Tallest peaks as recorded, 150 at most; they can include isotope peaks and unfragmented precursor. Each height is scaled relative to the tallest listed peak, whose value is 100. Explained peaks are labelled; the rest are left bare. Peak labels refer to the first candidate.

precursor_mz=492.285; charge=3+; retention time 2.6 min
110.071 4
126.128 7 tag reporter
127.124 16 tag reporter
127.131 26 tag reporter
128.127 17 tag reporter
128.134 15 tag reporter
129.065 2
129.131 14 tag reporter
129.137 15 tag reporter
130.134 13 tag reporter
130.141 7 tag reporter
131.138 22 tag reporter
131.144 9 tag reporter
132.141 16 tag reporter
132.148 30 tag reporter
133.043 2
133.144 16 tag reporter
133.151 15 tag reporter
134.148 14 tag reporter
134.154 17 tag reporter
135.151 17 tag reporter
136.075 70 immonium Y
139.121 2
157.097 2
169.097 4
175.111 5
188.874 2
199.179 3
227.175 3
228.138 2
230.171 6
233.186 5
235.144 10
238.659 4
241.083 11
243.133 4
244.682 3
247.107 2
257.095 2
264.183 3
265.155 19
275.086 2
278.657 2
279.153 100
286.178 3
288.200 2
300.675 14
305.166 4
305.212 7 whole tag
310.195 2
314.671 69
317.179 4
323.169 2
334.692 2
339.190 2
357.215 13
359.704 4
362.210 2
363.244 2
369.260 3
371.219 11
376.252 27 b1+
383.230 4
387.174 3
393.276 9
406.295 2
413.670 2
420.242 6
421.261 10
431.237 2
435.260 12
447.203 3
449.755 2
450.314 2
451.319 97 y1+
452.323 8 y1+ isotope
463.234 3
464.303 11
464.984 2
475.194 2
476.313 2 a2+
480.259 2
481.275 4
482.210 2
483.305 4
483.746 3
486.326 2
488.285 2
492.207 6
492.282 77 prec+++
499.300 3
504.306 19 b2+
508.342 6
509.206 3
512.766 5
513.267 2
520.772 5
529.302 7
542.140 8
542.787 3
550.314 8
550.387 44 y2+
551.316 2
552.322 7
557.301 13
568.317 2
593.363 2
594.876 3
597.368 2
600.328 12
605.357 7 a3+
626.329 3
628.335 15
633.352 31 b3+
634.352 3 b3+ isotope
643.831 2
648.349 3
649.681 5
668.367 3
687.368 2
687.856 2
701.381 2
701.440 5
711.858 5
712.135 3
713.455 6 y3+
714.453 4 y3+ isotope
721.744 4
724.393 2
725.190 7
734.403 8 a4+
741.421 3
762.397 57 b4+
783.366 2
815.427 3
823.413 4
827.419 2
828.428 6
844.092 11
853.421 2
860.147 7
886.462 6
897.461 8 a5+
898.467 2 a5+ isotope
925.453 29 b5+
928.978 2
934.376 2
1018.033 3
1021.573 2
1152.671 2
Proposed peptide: [TMTpro]-AQEEYVK[TMTpro]
Posterior probability: 0.99
Mods: a TMTpro tag on the N-terminus and a TMTpro tag on K7; Chemical formula: C54[13C]14H109N11[15N]4O20; Explained intensity: 55%; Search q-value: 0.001; From protein: Fructose-bisphosphate aldolase A (ALDOA, P04075); Position in protein: 324-330; Observed mass: 1473.833 Da

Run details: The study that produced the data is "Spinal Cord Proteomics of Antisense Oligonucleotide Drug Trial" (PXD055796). This one is from Homo sapiens. Sample conditions: run type: fraction series; material: spinal cord tissue; extract: high-pH reversed-phase peptide fraction; fraction: 57. The enzyme used for digestion was trypsin. Instrument = Orbitrap Astral; fragmentation = HCD.